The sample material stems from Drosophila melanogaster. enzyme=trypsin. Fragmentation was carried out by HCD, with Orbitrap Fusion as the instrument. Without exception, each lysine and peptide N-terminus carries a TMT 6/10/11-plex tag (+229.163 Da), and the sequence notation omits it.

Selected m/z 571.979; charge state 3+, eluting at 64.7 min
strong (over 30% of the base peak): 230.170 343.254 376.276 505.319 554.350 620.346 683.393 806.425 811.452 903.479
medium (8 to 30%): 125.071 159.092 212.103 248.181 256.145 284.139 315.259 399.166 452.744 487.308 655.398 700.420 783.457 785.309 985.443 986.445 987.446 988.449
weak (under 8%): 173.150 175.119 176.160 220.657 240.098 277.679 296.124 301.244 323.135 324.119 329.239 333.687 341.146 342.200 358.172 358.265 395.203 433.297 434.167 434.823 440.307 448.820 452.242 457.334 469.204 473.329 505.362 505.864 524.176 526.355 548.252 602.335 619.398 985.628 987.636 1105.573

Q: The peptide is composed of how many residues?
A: The peptide is 10 residues long.

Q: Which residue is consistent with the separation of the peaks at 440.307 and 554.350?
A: They sit 114.043 apart, and that matches asparagine (N) (residue mass 114.043).

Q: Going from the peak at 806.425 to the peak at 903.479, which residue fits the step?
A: The residue mass of proline (P) is 97.053, which matches the gap of 97.054.

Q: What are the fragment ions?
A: {"159.092": "imm(W)", "212.103": "int PN", "230.170": "tag ion", "256.145": "int PW-CO", "284.139": "int PW", "315.259": "a1", "323.135": "int PNE-H2O", "341.146": "int PNE", "343.254": "b1", "358.265": "y1-H2O", "376.276": "y1", "395.203": "y4-NH3++", "399.166": "int PWD", "440.307": "b2", "452.242": "y5++", "452.744": "y5++ isotope", "469.204": "int PNEQ", "487.308": "y2-H2O", "505.319": "y2", "526.355": "a3", "554.350": "b3", "602.335": "y3-H2O", "620.346": "y3", "655.398": "a4", "683.393": "b4", "783.457": "a5", "806.425": "y4", "811.452": "b5", "903.479": "y5"}

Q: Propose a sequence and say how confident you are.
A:
1) LPNEQPWDEK [very high]

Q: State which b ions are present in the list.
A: b1, b2, b3, b4 and b5.

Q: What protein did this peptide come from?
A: Large ribosomal subunit protein uL18m (mRpL18, Q9XY36), residues 158 to 167.

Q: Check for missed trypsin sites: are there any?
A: Zero missed sites.

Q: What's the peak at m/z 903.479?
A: Identity of m/z 903.479: y5 - the last 5 residues (PWDEK), charge 1+.